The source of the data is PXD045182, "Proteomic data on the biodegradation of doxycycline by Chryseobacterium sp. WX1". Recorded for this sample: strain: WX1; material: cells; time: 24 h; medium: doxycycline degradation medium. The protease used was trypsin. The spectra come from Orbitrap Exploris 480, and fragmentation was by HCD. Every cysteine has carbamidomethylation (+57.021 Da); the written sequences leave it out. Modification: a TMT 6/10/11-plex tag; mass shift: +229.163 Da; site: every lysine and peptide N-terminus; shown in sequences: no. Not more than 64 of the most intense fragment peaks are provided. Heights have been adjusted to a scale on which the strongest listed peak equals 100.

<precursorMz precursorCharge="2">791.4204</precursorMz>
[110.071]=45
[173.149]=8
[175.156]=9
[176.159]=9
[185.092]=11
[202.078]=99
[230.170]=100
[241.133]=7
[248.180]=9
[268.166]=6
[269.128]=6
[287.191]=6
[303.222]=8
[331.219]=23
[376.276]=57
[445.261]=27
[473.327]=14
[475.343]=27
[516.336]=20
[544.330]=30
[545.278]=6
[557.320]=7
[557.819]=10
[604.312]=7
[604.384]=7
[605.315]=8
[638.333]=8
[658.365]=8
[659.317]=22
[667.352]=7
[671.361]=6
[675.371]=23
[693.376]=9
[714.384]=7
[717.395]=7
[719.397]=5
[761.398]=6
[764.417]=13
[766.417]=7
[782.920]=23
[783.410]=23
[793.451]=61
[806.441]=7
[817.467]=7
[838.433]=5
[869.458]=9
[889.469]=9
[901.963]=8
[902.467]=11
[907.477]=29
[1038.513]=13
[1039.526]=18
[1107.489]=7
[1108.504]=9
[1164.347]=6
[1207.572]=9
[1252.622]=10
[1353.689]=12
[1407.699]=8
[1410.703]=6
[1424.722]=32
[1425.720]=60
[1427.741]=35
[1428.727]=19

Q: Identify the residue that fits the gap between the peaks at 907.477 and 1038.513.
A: Measured gap 131.036 versus residue mass 131.040: a match to methionine (M).

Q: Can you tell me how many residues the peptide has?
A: It has 10 residues.

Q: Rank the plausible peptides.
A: TNVMDGMEVK, probability 0.99

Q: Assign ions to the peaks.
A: 230.170 (tag ion), 376.276 (y1), 544.330 (b3), 907.477 (y6), 475.343 (y2), 445.261 (b2), 331.219 (b1), 675.371 (b4), 516.336 (a3), 1038.513 (y7), 889.469 (y6-H2O), 303.222 (a1), 604.384 (y3), 1107.489 (b8)

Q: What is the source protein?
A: Fe-S-binding domain-containing protein (EG352_18995, A0AAD1DWY0, Chryseobacterium indologenes), residues 81 to 90; number of other genes with the same peptide: 4.